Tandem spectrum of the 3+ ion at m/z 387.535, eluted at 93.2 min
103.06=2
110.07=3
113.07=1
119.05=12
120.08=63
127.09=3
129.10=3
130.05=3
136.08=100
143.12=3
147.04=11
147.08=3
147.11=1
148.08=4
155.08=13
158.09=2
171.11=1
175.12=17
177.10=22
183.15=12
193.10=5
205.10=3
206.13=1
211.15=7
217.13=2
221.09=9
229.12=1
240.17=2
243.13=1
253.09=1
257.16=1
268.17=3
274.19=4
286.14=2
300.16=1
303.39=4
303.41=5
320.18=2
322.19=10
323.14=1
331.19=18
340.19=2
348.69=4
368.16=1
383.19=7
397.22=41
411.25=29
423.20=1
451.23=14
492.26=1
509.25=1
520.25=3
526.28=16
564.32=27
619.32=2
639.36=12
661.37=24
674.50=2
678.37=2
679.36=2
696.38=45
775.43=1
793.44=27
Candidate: YGFPGLDHVR 99%
Modifications: none
Molecular formula: C54H77N15O14
Intensity explained: 72%
Cleavages seen: 8 of 9
Source protein: Endonuclease (EndoG, Q7JXB9)
Residues: 79-88
Order not fixed by the main ion series: Y1-G2
Peak assignments: {"110.07": "imm H", "120.08": "imm F", "127.09": "internal-PG-CO", "136.08": "imm Y", "143.12": "internal-GL-CO", "155.08": "internal-PG", "158.09": "y_1-NH3+", "171.11": "internal-GL", "175.12": "y_1+", "177.10": "internal-GF-CO", "193.10": "a_2+", "205.10": "internal-GF", "206.13": "y_3++", "221.09": "b_2+", "229.12": "internal-LD", "253.09": "internal-DH", "257.16": "y_2-NH3+", "268.17": "internal-PGL", "274.19": "y_2+", "286.14": "internal-GLD", "320.18": "y_5++", "348.69": "y_6++", "368.16": "b_3+", "383.19": "internal-PGLD", "397.22": "y_7++", "411.25": "y_3+", "423.20": "internal-GLDH", "509.25": "y_4-NH3+", "520.25": "internal-PGLDH", "526.28": "y_4+", "619.32": "internal-PGLDHV", "639.36": "y_5+", "678.37": "y_6-H2O+", "679.36": "y_6-NH3+", "696.38": "y_6+", "775.43": "y_7-H2O+", "793.44": "y_7+"}

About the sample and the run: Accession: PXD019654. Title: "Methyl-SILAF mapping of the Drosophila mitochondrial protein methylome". Origin (species): Drosophila melanogaster. Enzymatic digestion was performed using trypsin. Fragmented using HCD.